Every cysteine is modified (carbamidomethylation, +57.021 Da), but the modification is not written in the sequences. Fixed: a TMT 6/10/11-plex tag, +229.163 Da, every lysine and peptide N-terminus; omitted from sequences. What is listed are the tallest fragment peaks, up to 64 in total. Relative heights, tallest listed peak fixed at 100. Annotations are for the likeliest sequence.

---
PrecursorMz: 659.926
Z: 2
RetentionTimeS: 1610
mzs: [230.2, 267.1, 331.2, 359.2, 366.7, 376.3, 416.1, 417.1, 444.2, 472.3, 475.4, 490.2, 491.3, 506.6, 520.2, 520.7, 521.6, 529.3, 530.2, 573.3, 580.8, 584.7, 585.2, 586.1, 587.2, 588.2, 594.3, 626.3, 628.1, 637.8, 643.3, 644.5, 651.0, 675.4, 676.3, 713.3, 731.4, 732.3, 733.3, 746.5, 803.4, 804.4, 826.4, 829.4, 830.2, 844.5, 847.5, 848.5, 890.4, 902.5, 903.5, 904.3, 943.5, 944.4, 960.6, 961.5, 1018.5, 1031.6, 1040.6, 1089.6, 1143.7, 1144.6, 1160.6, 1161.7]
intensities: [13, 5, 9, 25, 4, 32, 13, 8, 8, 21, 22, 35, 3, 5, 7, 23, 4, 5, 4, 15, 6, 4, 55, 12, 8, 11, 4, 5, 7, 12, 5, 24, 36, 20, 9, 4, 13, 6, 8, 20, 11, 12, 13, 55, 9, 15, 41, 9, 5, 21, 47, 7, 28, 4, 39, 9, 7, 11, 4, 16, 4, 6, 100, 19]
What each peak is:
376.3 → y_1
475.4 → y_2
675.4 → y_4
746.5 → y_5
847.5 → y_6
960.6 → y_7
359.2 → b_1
472.3 → b_2
573.3 → b_3
644.5 → b_4
731.4 → b_5
844.5 → b_6
943.5 → b_7
626.3 → b_4-H2O
826.4 → b_6-H2O
331.2 → a_1
444.2 → a_2
651.0 → parent-H2O^2
676.3 → y_4 13C
732.3 → b_5 13C
848.5 → y_6 13C
944.4 → b_7 13C
961.5 → y_7 13C
Top hit: EITASLVK (confidence 99%)
PTMs: only the fixed ones
Elemental formula: C54[13C]8H109N11[15N]2O17
Intensity explained: 41%
Bonds covered: 7 of 7
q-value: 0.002
Species: Escherichia coli
Peptide ends: one end was not made by the enzyme

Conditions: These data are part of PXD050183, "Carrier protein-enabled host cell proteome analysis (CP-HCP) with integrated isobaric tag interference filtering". The sample under study is from Escherichia coli. The sample: strain: DH5-alpha; material: cell lysate digest; medium: LB broth. The sample was digested using trypsin. For these measurements the instrument was Orbitrap Fusion and fragmentation was done by CID. Fragments were measured at unit resolution, so match them within 0.5 m/z.